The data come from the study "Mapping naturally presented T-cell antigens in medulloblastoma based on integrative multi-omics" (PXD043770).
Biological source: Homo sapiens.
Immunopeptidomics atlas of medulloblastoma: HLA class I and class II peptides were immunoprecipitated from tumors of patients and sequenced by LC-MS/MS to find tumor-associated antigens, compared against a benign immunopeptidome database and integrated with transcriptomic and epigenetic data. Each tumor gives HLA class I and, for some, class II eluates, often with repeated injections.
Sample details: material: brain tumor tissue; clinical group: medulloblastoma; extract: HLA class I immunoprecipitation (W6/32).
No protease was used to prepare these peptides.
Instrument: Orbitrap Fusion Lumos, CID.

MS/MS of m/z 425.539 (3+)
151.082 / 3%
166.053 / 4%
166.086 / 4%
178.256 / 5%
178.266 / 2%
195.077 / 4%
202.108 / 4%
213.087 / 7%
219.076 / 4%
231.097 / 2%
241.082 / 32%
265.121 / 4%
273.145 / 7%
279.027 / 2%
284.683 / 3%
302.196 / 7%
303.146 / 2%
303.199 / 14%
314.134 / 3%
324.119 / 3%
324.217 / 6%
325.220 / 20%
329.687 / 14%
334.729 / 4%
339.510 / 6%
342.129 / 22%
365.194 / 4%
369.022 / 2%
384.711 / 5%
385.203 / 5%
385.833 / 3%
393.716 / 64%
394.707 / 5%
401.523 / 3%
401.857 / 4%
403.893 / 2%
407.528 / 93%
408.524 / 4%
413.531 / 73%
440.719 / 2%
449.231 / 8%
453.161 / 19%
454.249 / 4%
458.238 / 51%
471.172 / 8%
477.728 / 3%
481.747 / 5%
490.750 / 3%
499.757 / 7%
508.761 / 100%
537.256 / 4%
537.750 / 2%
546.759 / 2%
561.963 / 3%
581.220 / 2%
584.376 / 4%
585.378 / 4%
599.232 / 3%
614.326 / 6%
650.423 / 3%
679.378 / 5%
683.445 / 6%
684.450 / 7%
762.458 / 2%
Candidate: EETEQINKHF (very high, 99%)
PTMs: none
Molecular formula: C55H83N15O20
Intensity explained: 47%
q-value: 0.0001
Protein: Vacuolar protein sorting-associated protein 35 (VPS35, Q96QK1)
Precursor neutral mass: 1273.595 Da
What each peak is: y1 (166.086); y2 (303.146); y4++ (273.145); y5++ (329.687); y6++ (393.716); y7++ (458.238); y8++ (508.761); y8+++ (339.510); y6-NH3++ (385.203); y7-H2O++ (449.231); y8-H2O++ (499.757); b2-H2O (241.082); b3-H2O (342.129); b4-H2O (471.172); b5-H2O (599.232); b8-H2O++ (477.728); a2 (231.097)